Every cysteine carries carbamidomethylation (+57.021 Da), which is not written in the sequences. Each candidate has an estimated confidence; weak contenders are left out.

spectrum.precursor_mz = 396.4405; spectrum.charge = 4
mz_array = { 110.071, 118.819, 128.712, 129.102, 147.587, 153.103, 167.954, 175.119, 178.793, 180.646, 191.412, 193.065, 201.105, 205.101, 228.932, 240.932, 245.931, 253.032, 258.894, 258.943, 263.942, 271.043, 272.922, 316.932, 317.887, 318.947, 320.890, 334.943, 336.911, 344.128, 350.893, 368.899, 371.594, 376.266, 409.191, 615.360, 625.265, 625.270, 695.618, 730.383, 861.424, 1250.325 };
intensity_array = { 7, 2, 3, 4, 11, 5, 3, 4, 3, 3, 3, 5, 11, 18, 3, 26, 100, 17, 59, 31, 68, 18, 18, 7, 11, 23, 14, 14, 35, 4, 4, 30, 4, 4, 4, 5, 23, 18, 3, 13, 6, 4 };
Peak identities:
m/z 615.360: y5
m/z 730.383: y6 +D
m/z 861.424: y7 +M
m/z 147.587: b2^2 +RH
m/z 409.191: b3 +D
m/z 205.101: b3^2
m/z 625.270: b5 +TD
m/z 129.102: y1-H2O
m/z 110.071: imm H
Best candidate: RHDTDPMDTNRPK (0.90)
Modified residues: none
Calculated mass: 1581.7318 Da
Error: +0.7 ppm
Bond coverage: 6 of 12

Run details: Organisms in this study: Spodoptera frugiperda and Trichoplusia ni. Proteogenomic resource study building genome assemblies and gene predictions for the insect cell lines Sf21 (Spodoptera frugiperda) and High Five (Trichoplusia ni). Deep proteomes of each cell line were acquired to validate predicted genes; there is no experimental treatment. Recorded for this sample: strain: Sf21; material: cells; extract: tryptic peptides, high pH reversed-phase prefractionated; method: MaxQuant Andromeda peak list, HCD FTMS. Peptides were produced with trypsin as the protease. Where isotope peaks gave a fragment's charge, it was converted to its singly charged m/z.